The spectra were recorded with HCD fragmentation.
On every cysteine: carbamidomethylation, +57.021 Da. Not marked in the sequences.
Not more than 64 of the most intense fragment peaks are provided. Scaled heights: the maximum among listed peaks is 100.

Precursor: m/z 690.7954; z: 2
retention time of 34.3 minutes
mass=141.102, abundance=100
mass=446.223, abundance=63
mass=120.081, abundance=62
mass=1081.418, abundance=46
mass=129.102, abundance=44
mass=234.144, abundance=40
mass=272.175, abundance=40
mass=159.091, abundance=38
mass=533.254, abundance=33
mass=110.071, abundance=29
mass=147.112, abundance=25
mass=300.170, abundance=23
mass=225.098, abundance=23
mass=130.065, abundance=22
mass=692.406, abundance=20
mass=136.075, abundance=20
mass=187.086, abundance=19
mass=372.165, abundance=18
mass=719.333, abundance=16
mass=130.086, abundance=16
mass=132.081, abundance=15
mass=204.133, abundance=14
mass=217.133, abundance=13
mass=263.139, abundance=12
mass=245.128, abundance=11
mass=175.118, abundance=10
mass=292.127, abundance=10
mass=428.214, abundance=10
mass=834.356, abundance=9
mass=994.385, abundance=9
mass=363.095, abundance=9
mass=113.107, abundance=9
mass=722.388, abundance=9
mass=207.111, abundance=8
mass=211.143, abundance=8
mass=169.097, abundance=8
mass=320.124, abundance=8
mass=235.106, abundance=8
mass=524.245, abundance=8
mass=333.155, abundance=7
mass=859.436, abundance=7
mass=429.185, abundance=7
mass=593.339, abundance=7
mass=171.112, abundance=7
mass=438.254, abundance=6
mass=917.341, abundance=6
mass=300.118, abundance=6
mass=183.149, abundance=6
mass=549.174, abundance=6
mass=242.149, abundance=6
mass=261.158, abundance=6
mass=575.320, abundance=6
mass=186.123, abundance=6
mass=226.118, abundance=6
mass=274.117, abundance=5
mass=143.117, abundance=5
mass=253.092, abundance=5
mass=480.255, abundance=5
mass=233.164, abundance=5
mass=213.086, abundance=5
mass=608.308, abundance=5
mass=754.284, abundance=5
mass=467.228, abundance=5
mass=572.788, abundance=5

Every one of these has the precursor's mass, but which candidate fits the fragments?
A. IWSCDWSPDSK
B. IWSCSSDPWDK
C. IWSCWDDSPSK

Choose A, IWSCDWSPDSK.

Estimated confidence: 99%
Assigned peaks:
- y1-H2O, 129.10
- y1-NH3, 130.09
- y1, 147.11
- imm. W, 159.09
- y2, 234.14
- a2, 272.18
- int SPD, 300.12
- b2, 300.17
- int SCD, 363.10
- y4-H2O, 428.21
- y4, 446.22
- y5, 533.25
- int WSCD, 549.17
- y6, 719.33
- y7, 834.36
- y8, 994.39
- y9, 1081.42